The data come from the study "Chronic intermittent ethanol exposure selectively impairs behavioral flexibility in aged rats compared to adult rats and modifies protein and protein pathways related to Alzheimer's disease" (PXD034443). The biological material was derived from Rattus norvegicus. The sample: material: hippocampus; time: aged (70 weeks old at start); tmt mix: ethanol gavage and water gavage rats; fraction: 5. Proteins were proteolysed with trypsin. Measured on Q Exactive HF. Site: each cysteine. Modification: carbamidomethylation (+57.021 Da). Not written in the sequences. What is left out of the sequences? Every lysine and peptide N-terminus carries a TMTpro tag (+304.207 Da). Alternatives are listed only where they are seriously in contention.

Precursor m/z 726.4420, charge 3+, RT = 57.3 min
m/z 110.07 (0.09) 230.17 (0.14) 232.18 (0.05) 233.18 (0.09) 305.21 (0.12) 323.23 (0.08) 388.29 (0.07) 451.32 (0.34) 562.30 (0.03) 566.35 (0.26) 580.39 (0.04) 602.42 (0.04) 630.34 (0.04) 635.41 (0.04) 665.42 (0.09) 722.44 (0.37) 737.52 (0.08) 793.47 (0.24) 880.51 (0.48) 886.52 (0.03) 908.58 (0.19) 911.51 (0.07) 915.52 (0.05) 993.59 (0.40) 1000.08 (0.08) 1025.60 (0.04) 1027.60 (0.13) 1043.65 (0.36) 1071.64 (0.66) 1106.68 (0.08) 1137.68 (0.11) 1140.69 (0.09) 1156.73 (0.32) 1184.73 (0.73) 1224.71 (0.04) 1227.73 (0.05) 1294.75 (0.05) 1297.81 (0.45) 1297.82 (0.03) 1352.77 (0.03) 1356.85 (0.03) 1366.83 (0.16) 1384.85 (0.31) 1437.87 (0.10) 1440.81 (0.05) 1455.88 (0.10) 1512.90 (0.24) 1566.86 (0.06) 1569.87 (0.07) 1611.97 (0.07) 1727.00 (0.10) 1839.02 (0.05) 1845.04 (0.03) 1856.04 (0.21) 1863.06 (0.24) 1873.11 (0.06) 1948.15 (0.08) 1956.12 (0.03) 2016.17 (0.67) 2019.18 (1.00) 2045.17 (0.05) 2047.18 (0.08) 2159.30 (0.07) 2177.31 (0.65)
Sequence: KGNYILSAGVDK (99%)
Mods: only the fixed ones
Molecular formula: C80[13C]21H168N18[15N]6O27
Theoretical neutral mass: 2176.3037 Da
Matched intensity: 62%
Bonds covered: 10 of 11
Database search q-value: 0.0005
Source protein: TBL1X/Y related 1 (Tbl1x, A0A0G2JY80)
Protein's organism: Rattus norvegicus
Precursor neutral mass: 2176.304 Da
Residues whose order the peaks leave open: G2-N3
Fragment ions:
m/z 110.07 (0.09) [?] 230.17 (0.14) [?] 232.18 (0.05) [?] 233.18 (0.09) [?] 305.21 (0.12) [intact tag] 323.23 (0.08) [?] 388.29 (0.07) [?] 451.32 (0.34) [y1] 562.30 (0.03) [?] 566.35 (0.26) [y2] 580.39 (0.04) [?] 602.42 (0.04) [?] 630.34 (0.04) [?] 635.41 (0.04) [?] 665.42 (0.09) [y3] 722.44 (0.37) [y4] 737.52 (0.08) [b1] 793.47 (0.24) [y5] 880.51 (0.48) [y6] 886.52 (0.03) [?] 908.58 (0.19) [b3] 911.51 (0.07) [?] 915.52 (0.05) [?] 993.59 (0.40) [y7] 1000.08 (0.08) [?] 1025.60 (0.04) [?] 1027.60 (0.13) [?] 1043.65 (0.36) [a4] 1071.64 (0.66) [b4] 1106.68 (0.08) [y8] 1137.68 (0.11) [?] 1140.69 (0.09) [?] 1156.73 (0.32) [a5] 1184.73 (0.73) [b5] 1224.71 (0.04) [?] 1227.73 (0.05) [?] 1294.75 (0.05) [?] 1297.81 (0.45) [b6] 1297.82 (0.03) [?] 1352.77 (0.03) [?] 1356.85 (0.03) [a7] 1366.83 (0.16) [b7-H2O] 1384.85 (0.31) [b7] 1437.87 (0.10) [b8-H2O] 1440.81 (0.05) [y11] 1455.88 (0.10) [b8] 1512.90 (0.24) [b9] 1566.86 (0.06) [?] 1569.87 (0.07) [?] 1611.97 (0.07) [b10] 1727.00 (0.10) [b11] 1839.02 (0.05) [?] 1845.04 (0.03) [?] 1856.04 (0.21) [?] 1863.06 (0.24) [?] 1873.11 (0.06) [?] 1948.15 (0.08) [?] 1956.12 (0.03) [?] 2016.17 (0.67) [?] 2019.18 (1.00) [?] 2045.17 (0.05) [?] 2047.18 (0.08) [?] 2159.30 (0.07) [?] 2177.31 (0.65) [p]